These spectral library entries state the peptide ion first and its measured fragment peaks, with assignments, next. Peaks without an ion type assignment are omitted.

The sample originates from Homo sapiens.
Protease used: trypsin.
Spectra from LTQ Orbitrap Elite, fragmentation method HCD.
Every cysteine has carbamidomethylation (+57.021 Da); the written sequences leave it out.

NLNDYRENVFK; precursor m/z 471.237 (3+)
mz=120.081 int=999 [F immonium]
mz=129.102 int=553 [y1-18]
mz=130.086 int=426 [y1-17]
mz=136.076 int=160 [Y immonium]
mz=147.113 int=535 [y1]
mz=200.139 int=810 [a2]
mz=211.108 int=142 [b2-17]
mz=228.135 int=117 [b2]
mz=276.170 int=87 [y2-18]
mz=294.181 int=454 [y2]
mz=396.722 int=95 [y6^2]
mz=478.253 int=520 [y7^2]
mz=535.768 int=213 [y8^2]
mz=563.256 int=100 [internal YREN]
mz=584.276 int=163 [y9-17^2]
mz=592.788 int=421 [y9^2]
mz=649.325 int=116 [y10^2]
mz=905.411 int=65 [b7]
Confidence: very strong, 99%

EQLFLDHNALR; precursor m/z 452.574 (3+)
mz=120.081 int=999 [F immonium]
mz=158.092 int=39 [y1-17]
mz=175.119 int=222 [y1]
mz=225.098 int=50 [internal DH-28]
mz=229.118 int=31 [internal LD]
mz=233.165 int=545 [internal LF-28]
mz=240.098 int=490 [b2-18]
mz=252.109 int=39 [internal HN]
mz=253.093 int=106 [internal DH]
mz=258.109 int=113 [b2]
mz=261.160 int=193 [internal LF]
mz=288.203 int=71 [y2]
mz=305.674 int=520 [y5^2]
mz=353.183 int=121 [b3-18]
mz=359.239 int=175 [y3]
mz=363.187 int=453 [y6^2]
mz=366.176 int=69 [internal LDH]
mz=367.133 int=30 [internal DHN]
mz=376.185 int=39 [internal FLD]
mz=410.725 int=135 [y7-18^2]
mz=411.220 int=77 [y7-17^2]
mz=419.730 int=554 [y7^2]
mz=438.172 int=29 [internal DHNA]
mz=456.253 int=30 [y4-17]
mz=473.282 int=500 [y4]
mz=484.259 int=64 [y8-18^2]
mz=484.750 int=48 [y8-17^2]
mz=493.264 int=598 [y8^2]
mz=513.246 int=32 [internal FLDH]
mz=549.805 int=121 [y9^2]
mz=593.314 int=30 [y5-17]
mz=610.341 int=539 [y5]
mz=707.357 int=35 [y6-18]
mz=725.367 int=741 [y6]
mz=838.452 int=402 [y7]
mz=985.526 int=96 [y8]
Confidence: very strong, 99%

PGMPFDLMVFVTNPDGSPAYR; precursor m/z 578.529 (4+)
mz=120.081 int=999 [F immonium]
mz=136.075 int=77 [Y immonium]
mz=155.081 int=164 [b2]
mz=175.119 int=106 [y1]
mz=213.087 int=105 [internal PD]
mz=219.149 int=363 [internal VF-28]
mz=247.143 int=350 [internal VF]
mz=253.640 int=184 [y4^2]
mz=270.107 int=87 [internal PDG]
mz=286.123 int=90 [b3]
mz=360.155 int=265 [internal PFD]
mz=409.216 int=145 [y3]
mz=422.696 int=87 [y8-18^2]
mz=431.709 int=364 [y8^2]
mz=473.238 int=91 [internal PFDL]
mz=506.272 int=899 [y4]
mz=530.238 int=86 [b5]
mz=593.300 int=82 [y5]
mz=604.274 int=87 [internal PFDLM]
mz=645.268 int=542 [b6]
mz=650.323 int=676 [y6]
mz=758.344 int=311 [b7]
mz=765.353 int=249 [y7]
mz=844.386 int=206 [y8-18]
mz=862.406 int=730 [y8]
mz=889.387 int=218 [b8]
mz=976.435 int=135 [y9]
mz=988.447 int=96 [b9]
mz=1077.494 int=175 [y10]
Confidence: very strong, 99%

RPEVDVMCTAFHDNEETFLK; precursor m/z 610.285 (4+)
mz=120.080 int=676 [F immonium]
mz=129.102 int=93 [y1-18]
mz=130.086 int=63 [y1-17]
mz=133.043 int=97 [C(cam) immonium]
mz=147.113 int=161 [y1]
mz=254.160 int=80 [b2]
mz=260.196 int=93 [y2]
mz=315.112 int=49 [internal CTA-18]
mz=333.119 int=42 [internal CTA]
mz=383.199 int=104 [b3]
mz=407.264 int=50 [y3]
mz=431.725 int=177 [y7-18^2]
mz=464.260 int=235 [b4-18]
mz=482.267 int=53 [b4]
mz=508.308 int=55 [y4]
mz=566.760 int=126 [y9^2]
mz=579.285 int=317 [b5-18]
mz=597.298 int=999 [b5]
mz=640.301 int=79 [y10^2]
mz=668.373 int=46 [a6]
mz=675.819 int=89 [y11^2]
mz=678.359 int=155 [b6-18]
mz=696.366 int=608 [b6]
mz=717.340 int=36 [y12-18^2]
mz=726.336 int=80 [y12^2]
mz=797.845 int=57 [y13-17^2]
mz=806.356 int=172 [y13^2]
mz=827.405 int=140 [b7]
mz=862.439 int=498 [y7-18]
mz=871.872 int=65 [y14^2]
mz=880.443 int=39 [y7]
mz=995.466 int=120 [y8]
mz=1132.520 int=116 [y9]
Confidence: very strong, 99%